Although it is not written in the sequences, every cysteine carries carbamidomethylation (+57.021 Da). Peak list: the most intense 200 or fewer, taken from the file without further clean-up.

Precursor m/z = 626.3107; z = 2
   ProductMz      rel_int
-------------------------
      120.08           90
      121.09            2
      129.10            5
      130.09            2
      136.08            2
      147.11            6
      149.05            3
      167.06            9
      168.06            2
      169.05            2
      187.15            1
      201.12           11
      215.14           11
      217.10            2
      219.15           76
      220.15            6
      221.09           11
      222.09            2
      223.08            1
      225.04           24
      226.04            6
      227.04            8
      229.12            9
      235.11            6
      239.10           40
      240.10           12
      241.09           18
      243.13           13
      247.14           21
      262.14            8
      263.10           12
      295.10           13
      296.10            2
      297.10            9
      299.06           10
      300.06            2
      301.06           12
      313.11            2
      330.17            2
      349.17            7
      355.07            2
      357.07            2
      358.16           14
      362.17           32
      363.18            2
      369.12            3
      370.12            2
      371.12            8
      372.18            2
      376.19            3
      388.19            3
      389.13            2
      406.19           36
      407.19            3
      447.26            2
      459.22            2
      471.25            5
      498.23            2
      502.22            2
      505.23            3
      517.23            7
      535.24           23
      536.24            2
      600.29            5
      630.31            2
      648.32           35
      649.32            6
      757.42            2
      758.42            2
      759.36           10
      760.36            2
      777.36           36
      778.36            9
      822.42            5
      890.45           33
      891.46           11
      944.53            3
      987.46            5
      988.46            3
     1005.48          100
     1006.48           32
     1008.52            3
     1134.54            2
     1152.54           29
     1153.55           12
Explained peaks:
- 120.08: imm(F)
- 121.09: imm(F) isotope
- 129.10: y1-H2O
- 130.09: y1-NH3
- 147.11: y1
- 201.12: int DL-CO
- 215.14: int LE-CO
- 219.15: a2
- 220.15: a2 isotope
- 229.12: int DL
- 235.11: int FD-CO
- 243.13: int LE
- 247.14: b2
- 262.14: y2
- 263.10: int FD
- 349.17: y3
- 358.16: int DLE
- 362.17: b3
- 363.18: b3 isotope
- 372.18: int ELE
- 376.19: int FDL
- 388.19: y4-H2O
- 389.13: int EGSD
- 406.19: y4
- 407.19: y4 isotope
- 471.25: int DLEL
- 505.23: int FDLE
- 517.23: y5-H2O
- 535.24: y5
- 536.24: y5 isotope
- 630.31: y6-H2O
- 648.32: y6
- 649.32: y6 isotope
- 777.36: y7
- 778.36: y7 isotope
- 890.45: y8
- 891.46: y8 isotope
- 987.46: y9-H2O
- 988.46: y9-H2O isotope
- 1005.48: y9
- 1006.48: y9 isotope
- 1134.54: y10-H2O
- 1152.54: y10
- 1153.55: y10 isotope
Best hit: VFDLELEGSDK (prob. 99%)
Mods: none | Error: +3.0 ppm | Intensity explained: 75% | Bonds covered: 10 of 10 | Taxon: Brucella abortus | Precursor neutral mass: 1250.607 Da | Order not shown by the fragments: none

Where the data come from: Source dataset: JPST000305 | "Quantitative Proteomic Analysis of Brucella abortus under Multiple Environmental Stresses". The sample under study is from Brucella abortus. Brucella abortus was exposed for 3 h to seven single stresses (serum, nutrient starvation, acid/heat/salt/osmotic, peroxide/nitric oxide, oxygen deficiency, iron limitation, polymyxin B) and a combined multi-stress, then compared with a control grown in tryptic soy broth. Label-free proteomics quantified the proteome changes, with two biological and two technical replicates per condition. Sample conditions: strain: 104-M; material: cells. Digestion protease: trypsin. The instrument was Q Exactive.